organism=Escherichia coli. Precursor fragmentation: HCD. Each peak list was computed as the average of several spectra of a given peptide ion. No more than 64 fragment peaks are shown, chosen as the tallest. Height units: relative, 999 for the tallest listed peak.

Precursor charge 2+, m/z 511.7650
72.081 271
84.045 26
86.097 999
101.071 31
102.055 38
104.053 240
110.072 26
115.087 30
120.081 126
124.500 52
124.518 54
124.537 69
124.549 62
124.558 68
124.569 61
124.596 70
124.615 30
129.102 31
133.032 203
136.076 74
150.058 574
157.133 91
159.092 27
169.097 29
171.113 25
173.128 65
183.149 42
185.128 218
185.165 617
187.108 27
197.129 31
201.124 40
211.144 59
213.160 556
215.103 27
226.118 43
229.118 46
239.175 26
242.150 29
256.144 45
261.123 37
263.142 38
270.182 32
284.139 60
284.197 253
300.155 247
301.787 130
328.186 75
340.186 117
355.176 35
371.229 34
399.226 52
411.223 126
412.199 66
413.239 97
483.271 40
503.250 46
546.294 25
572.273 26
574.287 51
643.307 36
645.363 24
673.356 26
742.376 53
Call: YPLEAVSIM (very strong)
Monoisotopic mass: 1021.5154 Da | Bonds covered: 6 of 8 | Protein's organism: Escherichia coli
Fragment assignments:
y1+	150.058
y2+	263.142
b2+	261.123
b4+	503.250
b5+	574.287
b6+	673.356
b7-H2O+	742.376
a5+	546.294
a6+	645.363
int EAV	300.155
int PLE	340.186
int AVSI	371.229
int PLEA	411.223
int LEAV	413.239
immonium V	72.081
immonium E-H2O	84.045
immonium L/I	86.097
immonium E	102.055
immonium M	104.053
immonium Y	136.076